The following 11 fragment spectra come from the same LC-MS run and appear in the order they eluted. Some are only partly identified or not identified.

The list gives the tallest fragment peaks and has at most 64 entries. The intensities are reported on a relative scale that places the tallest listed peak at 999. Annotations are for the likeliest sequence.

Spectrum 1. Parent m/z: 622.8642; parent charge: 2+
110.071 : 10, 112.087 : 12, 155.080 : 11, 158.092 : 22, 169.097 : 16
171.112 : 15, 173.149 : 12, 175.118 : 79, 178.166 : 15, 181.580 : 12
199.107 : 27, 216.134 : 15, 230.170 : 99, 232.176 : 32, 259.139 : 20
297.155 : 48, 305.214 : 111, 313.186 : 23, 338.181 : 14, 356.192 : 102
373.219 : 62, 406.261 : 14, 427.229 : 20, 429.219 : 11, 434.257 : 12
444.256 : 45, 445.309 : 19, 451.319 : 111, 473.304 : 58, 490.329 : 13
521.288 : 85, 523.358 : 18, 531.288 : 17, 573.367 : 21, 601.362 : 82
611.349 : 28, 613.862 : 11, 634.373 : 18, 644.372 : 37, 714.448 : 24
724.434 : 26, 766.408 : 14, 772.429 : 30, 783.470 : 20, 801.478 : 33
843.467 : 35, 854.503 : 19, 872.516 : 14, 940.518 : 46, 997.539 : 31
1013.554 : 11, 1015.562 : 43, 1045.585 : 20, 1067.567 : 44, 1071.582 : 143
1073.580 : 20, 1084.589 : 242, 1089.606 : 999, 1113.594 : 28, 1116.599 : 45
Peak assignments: 112.087 -> immonium R-NH3; 158.092 -> y1-NH3; 175.118 -> y1; 259.139 -> y2-NH3; 305.214 -> whole tag; 313.186 -> int(AQL); 356.192 -> y3-NH3; 373.219 -> y3; 427.229 -> y4-NH3; 444.256 -> y4; 445.309 -> a2; 473.304 -> b2; 531.288 -> y5; 573.367 -> a3; 601.362 -> b3; 613.862 -> parent-H2O^2; 644.372 -> y6; 714.448 -> b4; 772.429 -> y7; 783.470 -> b5-H2O; 801.478 -> b5; 843.467 -> y8; 854.503 -> b6-H2O; 872.516 -> b6
Assignment: [+304.2071]-PAQLSAPTR - 90%
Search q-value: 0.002
Protein: Collagen alpha-2(XI) chain (Col11a2, Q64739)
Stretches of unproven order: P7-T8

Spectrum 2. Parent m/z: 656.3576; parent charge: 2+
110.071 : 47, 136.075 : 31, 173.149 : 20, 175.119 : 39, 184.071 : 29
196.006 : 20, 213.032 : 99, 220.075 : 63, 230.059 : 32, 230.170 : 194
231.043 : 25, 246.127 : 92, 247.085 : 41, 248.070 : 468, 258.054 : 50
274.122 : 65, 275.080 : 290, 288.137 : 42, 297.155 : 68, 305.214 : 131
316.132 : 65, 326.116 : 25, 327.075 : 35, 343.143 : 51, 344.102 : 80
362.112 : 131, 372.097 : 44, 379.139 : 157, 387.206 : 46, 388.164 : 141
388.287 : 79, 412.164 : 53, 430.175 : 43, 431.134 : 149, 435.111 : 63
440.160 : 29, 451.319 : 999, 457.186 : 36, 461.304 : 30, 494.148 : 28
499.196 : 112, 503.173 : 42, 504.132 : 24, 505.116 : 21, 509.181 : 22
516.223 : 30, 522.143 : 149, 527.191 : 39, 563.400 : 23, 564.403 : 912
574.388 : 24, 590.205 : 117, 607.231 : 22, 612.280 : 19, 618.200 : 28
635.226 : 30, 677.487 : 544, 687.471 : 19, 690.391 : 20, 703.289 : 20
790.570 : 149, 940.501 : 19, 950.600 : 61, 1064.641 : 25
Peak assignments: 220.075 -> a2; 230.059 -> b2-H2O; 246.127 -> int(C[+57.0215]L-CO); 247.085 -> int(C[+57.0215]N-CO); 248.070 -> b2; 274.122 -> int(C[+57.0215]L); 275.080 -> int(C[+57.0215]N); 305.214 -> whole tag; 344.102 -> b3-H2O; 362.112 -> b3; 387.206 -> int(C[+57.0215]LL); 388.164 -> int(NC[+57.0215]L); 435.111 -> int(C[+57.0215]NC[+57.0215]); 451.319 -> y1; 494.148 -> a4; 504.132 -> b4-H2O; 505.116 -> b4-NH3; 522.143 -> b4; 564.403 -> y2; 607.231 -> a5; 618.200 -> b5-NH3; 635.226 -> b5; 677.487 -> y3; 790.570 -> y4; 950.600 -> y5; 1064.641 -> y6
Assignment: SC[+57.0215]NC[+57.0215]LLLK[+304.2071] - 99%
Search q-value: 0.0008
Protein: Alpha-enolase (Eno1, P17182)
Stretches of unproven order: S1-C2

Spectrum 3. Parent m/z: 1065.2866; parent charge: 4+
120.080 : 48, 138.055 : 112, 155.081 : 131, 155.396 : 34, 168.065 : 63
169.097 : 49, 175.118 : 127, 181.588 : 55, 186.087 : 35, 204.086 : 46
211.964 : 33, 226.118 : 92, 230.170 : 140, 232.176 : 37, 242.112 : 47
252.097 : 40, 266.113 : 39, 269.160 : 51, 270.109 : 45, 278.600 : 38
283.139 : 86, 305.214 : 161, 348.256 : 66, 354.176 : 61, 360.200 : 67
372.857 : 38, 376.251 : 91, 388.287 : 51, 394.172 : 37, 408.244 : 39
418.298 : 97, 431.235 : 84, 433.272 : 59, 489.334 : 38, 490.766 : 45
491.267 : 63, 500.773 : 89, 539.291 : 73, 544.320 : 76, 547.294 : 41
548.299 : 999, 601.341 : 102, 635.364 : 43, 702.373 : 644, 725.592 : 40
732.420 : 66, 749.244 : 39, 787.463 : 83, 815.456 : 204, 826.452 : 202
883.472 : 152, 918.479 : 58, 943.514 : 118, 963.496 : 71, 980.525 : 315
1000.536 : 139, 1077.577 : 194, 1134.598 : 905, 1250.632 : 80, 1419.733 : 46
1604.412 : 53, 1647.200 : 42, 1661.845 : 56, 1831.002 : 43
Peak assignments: 155.081 -> int(PG); 169.097 -> int(PA); 175.118 -> y1; 186.087 -> int(QG); 226.118 -> int(PQ); 242.112 -> int(GAP[+15.9949]); 270.109 -> int(GDP); 283.139 -> int(QGP); 305.214 -> whole tag; 348.256 -> a1; 354.176 -> int(QGPA); 360.200 -> y3; 376.251 -> b1; 431.235 -> y4; 433.272 -> b2; 490.766 -> y10^2; 539.291 -> y11^2; 544.320 -> y5; 548.299 -> b3; 601.341 -> y6; 702.373 -> b5; 732.420 -> int(P[+15.9949]GEK[+304.2071]); 787.463 -> a6; 815.456 -> b6; 826.452 -> y8; 883.472 -> y9; 918.479 -> int(P[+15.9949]GEK[+304.2071]GE); 943.514 -> b7; 963.496 -> y10-NH3; 980.525 -> y10; 1000.536 -> b8; 1077.577 -> y11; 1134.598 -> y12; 1419.733 -> y15
Assignment: [+304.2071]-AGDPGLQGPAGAP[+15.9949]GEK[+304.2071]GEPGDDGPSGLDGPPGPQGLAGQR - 20% / [+304.2071]-AGDPGLQGPAGAPGEK[+304.2071]GEP[+15.9949]GDDGPSGLDGPPGPQGLAGQR - 20%
The peaks do not settle the modification site.

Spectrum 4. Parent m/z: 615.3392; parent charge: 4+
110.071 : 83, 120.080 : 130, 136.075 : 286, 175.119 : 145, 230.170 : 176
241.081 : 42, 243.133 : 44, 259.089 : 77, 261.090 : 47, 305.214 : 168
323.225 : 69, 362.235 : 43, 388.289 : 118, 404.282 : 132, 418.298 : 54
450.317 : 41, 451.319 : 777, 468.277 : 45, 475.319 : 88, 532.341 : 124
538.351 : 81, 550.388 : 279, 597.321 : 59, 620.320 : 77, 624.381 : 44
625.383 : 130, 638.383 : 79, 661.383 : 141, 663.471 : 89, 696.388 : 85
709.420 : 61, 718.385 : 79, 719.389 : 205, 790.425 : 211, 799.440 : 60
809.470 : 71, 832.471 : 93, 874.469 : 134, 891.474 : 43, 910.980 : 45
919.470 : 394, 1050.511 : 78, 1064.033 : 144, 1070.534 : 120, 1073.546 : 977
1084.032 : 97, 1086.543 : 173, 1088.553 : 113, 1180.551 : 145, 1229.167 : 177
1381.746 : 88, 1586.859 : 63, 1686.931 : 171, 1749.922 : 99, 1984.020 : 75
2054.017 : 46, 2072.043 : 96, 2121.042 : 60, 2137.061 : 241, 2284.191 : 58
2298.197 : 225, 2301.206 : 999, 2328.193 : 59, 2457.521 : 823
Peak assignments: 120.080 -> immonium F; 136.075 -> immonium Y; 175.119 -> y1; 305.214 -> whole tag; 362.235 -> b1; 475.319 -> b2; 638.383 -> b3; 709.420 -> b4; 799.440 -> y7; 910.980 -> y13^2; 1586.859 -> y11; 1749.922 -> y12; 1984.020 -> y14
Assignment: [+304.2071]-GIYAYGFEK[+304.2071]PSAIQQR, carrying a sodium ion in place of a proton (+21.982 Da) at an undetermined site - 40%

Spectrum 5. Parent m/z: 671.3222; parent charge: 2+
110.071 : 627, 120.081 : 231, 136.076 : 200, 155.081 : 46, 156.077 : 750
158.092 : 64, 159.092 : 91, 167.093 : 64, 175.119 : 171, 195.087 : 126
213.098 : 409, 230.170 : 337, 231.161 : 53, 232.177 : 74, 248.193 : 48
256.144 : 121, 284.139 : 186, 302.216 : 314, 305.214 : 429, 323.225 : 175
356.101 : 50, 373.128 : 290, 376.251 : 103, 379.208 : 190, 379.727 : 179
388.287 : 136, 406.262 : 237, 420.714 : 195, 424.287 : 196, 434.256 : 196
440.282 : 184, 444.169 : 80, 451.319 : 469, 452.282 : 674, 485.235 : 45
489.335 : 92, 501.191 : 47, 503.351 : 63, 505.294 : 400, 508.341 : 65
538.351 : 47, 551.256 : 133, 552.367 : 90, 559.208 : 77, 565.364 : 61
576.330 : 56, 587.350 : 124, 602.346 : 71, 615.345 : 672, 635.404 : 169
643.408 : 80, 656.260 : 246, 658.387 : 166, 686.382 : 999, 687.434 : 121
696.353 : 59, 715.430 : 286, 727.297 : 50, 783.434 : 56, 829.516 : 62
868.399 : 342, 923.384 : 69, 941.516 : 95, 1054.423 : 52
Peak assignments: 110.071 -> immonium H; 120.081 -> immonium F; 136.076 -> immonium Y; 156.077 -> y1; 159.092 -> immonium W; 195.087 -> y2-H2O; 213.098 -> y2; 256.144 -> int(PW-CO); 284.139 -> int(PW); 305.214 -> whole tag; 373.128 -> y3; 424.287 -> a1; 444.169 -> int(PWC[+57.0215]); 452.282 -> b1; 501.191 -> int(PWC[+57.0215]G); 559.208 -> y4; 587.350 -> a2; 615.345 -> b2; 656.260 -> y5; 658.387 -> a3; 686.382 -> b3; 727.297 -> y6; 783.434 -> b4
Assignment: [+304.2071]-FYAPWC[+57.0215]GH - 99%
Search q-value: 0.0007
Stretches of unproven order: none

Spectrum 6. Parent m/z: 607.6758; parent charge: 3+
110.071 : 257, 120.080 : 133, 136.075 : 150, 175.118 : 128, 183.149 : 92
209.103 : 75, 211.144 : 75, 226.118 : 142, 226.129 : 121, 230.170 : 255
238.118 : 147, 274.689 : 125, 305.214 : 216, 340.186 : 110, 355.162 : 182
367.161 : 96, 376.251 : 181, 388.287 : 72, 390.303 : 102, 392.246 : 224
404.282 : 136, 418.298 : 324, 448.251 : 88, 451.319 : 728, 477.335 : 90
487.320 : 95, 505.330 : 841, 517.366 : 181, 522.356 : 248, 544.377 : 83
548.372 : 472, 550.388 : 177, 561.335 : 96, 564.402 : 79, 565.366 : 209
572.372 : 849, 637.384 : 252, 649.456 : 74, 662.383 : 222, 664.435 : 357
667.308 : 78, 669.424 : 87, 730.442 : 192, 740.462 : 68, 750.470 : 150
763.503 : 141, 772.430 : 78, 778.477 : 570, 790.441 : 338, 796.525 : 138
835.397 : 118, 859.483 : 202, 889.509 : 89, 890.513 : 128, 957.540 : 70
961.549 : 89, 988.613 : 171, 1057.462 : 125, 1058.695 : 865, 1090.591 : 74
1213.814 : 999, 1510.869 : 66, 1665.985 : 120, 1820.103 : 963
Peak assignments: 175.118 -> y1; 305.214 -> whole tag; 392.246 -> b1; 448.251 -> y4; 477.335 -> a2; 487.320 -> b2-H2O; 505.330 -> b2; 561.335 -> y5; 662.383 -> y6; 730.442 -> b4; 772.430 -> y7-H2O; 790.441 -> y7; 859.483 -> b5; 889.509 -> y8; 890.513 -> y8 M+1
Assignment: [+304.2071]-SIPQEAVQTLSSVR selected as M+2 - 85%
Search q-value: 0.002
Protein: Tetratricopeptide repeat protein 27 (Ttc27, Q8CD92)
Stretches of unproven order: P3-Q4, S11-V13

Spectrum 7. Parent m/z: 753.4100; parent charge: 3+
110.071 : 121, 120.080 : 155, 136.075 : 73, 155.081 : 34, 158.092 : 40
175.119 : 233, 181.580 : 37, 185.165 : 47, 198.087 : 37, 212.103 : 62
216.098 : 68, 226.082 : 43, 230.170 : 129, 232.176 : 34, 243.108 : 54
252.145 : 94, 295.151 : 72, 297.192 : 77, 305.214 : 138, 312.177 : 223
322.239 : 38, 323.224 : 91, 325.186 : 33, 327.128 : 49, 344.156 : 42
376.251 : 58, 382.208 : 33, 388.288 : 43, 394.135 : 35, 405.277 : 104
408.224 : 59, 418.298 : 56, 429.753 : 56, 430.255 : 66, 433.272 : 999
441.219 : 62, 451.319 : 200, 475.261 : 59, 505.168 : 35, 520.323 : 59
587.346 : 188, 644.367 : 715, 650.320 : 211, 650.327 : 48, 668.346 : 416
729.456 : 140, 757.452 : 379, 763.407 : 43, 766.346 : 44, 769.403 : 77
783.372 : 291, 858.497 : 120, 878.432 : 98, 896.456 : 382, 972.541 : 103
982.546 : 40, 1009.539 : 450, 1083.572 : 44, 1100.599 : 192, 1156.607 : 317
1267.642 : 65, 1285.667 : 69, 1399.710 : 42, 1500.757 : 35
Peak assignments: 110.071 -> immonium H; 120.080 -> immonium F; 155.081 -> int(PG); 158.092 -> y1-NH3; 175.119 -> y1; 198.087 -> int(TN-H2O); 212.103 -> int(PGG); 216.098 -> int(TN); 243.108 -> int(NQ); 295.151 -> y2-NH3; 305.214 -> whole tag; 312.177 -> y2; 325.186 -> int(PGGI); 344.156 -> int(TNQ); 405.277 -> a1; 433.272 -> b1; 441.219 -> y3; 587.346 -> b3; 644.367 -> b4; 668.346 -> y5; 729.456 -> a5; 757.452 -> b5; 766.346 -> y6-NH3; 783.372 -> y6; 858.497 -> b6; 896.456 -> y7; 972.541 -> b7; 1009.539 -> y8; 1083.572 -> b8-NH3; 1100.599 -> b8; 1156.607 -> y9; 1267.642 -> y10-NH3
Assignment: [+304.2071]-QPGGITNQFLLDNLEHR selected as M+2 - 99%
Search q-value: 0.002
Protein: GDP-fucose protein O-fucosyltransferase 4 (Fut11, Q8BHC9)
Stretches of unproven order: P2-G3, N13-L14

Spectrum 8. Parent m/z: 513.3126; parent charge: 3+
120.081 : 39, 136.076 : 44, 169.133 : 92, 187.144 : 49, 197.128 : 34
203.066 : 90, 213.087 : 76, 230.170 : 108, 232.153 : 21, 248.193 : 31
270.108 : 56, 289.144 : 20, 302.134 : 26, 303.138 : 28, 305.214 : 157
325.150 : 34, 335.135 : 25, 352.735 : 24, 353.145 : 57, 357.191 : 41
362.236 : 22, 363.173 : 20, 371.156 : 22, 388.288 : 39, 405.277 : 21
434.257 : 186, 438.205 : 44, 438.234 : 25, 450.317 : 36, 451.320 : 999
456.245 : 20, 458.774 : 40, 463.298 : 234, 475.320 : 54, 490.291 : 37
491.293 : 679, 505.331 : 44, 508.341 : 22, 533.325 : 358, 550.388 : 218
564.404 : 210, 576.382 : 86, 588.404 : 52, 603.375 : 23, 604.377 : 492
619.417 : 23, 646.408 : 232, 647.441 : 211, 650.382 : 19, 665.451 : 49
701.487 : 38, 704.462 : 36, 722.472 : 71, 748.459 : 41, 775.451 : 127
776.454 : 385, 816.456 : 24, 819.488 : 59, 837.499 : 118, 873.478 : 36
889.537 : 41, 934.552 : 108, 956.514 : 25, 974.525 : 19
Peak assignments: 213.087 -> int(PN[+0.9840]); 270.108 -> int(PN[+0.9840]G); 305.214 -> whole tag; 352.735 -> y4-H2O^2; 371.156 -> int(PN[+0.9840]GT); 451.320 -> y1; 458.774 -> y6-H2O^2; 463.298 -> a1; 491.293 -> b1; 564.404 -> y2; 576.382 -> a2; 604.377 -> b2; 647.441 -> y3-H2O; 665.451 -> y3; 704.462 -> y4-H2O; 722.472 -> y4; 816.456 -> b4; 819.488 -> y5-H2O; 837.499 -> y5; 873.478 -> b5; 934.552 -> y6; 956.514 -> b6-H2O; 974.525 -> b6
Assignment: [+304.2071]-WLPN[+0.9840]GTLK[+304.2071] - 99%
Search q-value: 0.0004
Stretches of unproven order: none

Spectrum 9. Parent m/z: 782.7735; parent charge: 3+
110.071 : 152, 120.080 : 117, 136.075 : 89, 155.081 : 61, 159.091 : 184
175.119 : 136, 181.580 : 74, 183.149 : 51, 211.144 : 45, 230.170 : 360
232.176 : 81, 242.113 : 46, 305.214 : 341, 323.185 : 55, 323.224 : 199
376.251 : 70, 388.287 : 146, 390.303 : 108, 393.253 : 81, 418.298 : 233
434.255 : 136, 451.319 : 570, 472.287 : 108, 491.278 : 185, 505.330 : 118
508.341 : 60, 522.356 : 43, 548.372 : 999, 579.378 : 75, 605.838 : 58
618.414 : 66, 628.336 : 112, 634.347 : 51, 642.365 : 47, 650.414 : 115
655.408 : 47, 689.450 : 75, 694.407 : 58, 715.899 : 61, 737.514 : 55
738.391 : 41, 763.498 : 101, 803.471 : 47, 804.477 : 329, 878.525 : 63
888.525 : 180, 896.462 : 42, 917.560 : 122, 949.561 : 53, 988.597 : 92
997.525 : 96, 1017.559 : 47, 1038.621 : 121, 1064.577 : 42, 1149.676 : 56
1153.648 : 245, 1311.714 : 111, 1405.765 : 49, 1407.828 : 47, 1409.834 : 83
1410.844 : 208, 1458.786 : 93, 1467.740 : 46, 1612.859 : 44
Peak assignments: 120.080 -> immonium F; 159.091 -> immonium W; 305.214 -> whole tag; 451.319 -> y1; 548.372 -> y2; 605.838 -> b5^2; 737.514 -> b1; 888.525 -> y5; 1038.621 -> b3; 1153.648 -> b4; 1311.714 -> b6; 1458.786 -> b7; 1612.859 -> b9
Assignment: [+304.2071]-K[+304.2071]WDN[+0.9840]GTFPGWPK[+304.2071] - 99%
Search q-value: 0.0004
Protein: Splicing factor 3A subunit 3 (Sf3a3, Q9D554)
Stretches of unproven order: W2-D3, P8-G9

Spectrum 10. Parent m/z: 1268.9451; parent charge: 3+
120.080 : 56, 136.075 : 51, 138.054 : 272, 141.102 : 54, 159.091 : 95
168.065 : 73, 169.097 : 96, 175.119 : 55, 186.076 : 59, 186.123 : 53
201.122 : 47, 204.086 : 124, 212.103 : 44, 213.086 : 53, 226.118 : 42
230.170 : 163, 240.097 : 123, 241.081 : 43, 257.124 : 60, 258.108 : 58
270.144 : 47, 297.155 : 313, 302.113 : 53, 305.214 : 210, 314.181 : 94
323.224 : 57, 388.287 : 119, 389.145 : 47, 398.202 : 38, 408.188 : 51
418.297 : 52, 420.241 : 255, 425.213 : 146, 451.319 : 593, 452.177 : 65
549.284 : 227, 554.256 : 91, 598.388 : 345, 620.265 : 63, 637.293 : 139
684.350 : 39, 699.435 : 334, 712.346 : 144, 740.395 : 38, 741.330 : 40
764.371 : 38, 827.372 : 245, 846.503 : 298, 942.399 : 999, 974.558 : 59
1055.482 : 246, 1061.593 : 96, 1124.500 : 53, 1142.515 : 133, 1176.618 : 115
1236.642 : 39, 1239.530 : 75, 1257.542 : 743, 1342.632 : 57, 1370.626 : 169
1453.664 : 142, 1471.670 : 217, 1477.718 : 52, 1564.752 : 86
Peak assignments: 120.080 -> immonium F; 136.075 -> immonium Y; 141.102 -> int(PA-CO); 159.091 -> immonium W; 169.097 -> int(PA); 201.122 -> int(LS); 240.097 -> int(QE-H2O); 257.124 -> int(QQ); 258.108 -> int(QE); 270.144 -> int(TPA); 297.155 -> int(PAQ); 302.113 -> int(DW); 305.214 -> whole tag; 389.145 -> int(SDW); 398.202 -> int(TPAQ); 420.241 -> b1; 425.213 -> int(PAQQ); 451.319 -> y1; 549.284 -> b2; 554.256 -> int(PAQQE); 598.388 -> y2; 684.350 -> a3; 699.435 -> y3; 712.346 -> b3; 827.372 -> b4; 846.503 -> y4; 942.399 -> b5; 974.558 -> y5; 1055.482 -> b6; 1061.593 -> y6; 1124.500 -> b7-H2O; 1142.515 -> b7; 1176.618 -> y7; 1239.530 -> b8-H2O; 1257.542 -> b8; 1342.632 -> a9; 1370.626 -> b9; 1453.664 -> b10-H2O; 1471.670 -> b10; 1477.718 -> y9; 1564.752 -> y10
Assignment: [+304.2071]-DEYDDLSDLTPAQQETLSDWDSQFTFK[+304.2071] selected as M+2 - 99%
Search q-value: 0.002
Protein: Membrane-associated progesterone receptor component 1 (Pgrmc1, O55022)
Stretches of unproven order: P11-L17, D19-W20

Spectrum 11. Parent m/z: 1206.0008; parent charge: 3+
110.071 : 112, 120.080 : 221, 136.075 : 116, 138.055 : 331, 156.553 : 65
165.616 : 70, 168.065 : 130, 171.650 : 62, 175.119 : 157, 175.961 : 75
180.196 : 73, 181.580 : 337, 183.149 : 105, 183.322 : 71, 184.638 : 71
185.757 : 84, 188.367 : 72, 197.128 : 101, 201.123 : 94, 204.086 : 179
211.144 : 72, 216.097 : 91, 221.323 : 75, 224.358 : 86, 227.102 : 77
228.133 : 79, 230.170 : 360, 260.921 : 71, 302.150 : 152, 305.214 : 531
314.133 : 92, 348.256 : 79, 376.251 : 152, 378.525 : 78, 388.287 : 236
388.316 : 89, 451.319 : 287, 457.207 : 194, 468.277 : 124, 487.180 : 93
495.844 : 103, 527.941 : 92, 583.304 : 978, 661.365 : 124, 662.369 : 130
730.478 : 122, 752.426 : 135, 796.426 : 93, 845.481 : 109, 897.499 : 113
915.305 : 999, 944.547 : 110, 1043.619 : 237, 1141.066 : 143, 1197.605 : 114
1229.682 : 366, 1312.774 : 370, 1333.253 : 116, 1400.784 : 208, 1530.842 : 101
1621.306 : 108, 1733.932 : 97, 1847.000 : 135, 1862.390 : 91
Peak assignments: 120.080 -> immonium F; 136.075 -> immonium Y; 175.119 -> y1; 228.133 -> int(GIG); 305.214 -> whole tag; 457.207 -> int(PPFD); 468.277 -> b1; 583.304 -> b2; 661.365 -> y7; 662.369 -> y7 M+1; 730.478 -> int(PSLK[+304.2071]); 845.481 -> y9; 944.547 -> y10; 1043.619 -> y11; 1229.682 -> y13; 1312.774 -> b6
Assignment: [+304.2071]-YDPSLK[+304.2071]PPFDIGFEGIGEVVALGLSASAR selected as M+2 - 90%
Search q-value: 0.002
Protein: Prostaglandin reductase-3 (Ptgr3, Q8BGC4)
Stretches of unproven order: P3-K6, P7-I16, G17-E18, A21-L22, G23-A28

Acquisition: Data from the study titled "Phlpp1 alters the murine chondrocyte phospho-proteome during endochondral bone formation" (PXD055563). The material is from Mus musculus. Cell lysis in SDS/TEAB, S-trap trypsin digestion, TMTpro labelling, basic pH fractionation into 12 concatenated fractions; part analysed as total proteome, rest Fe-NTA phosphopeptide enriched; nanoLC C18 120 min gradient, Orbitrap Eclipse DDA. Experimental condition: material: chondrocytes; extract: total protein (unenriched); fraction: 04. The digest was prepared with trypsin.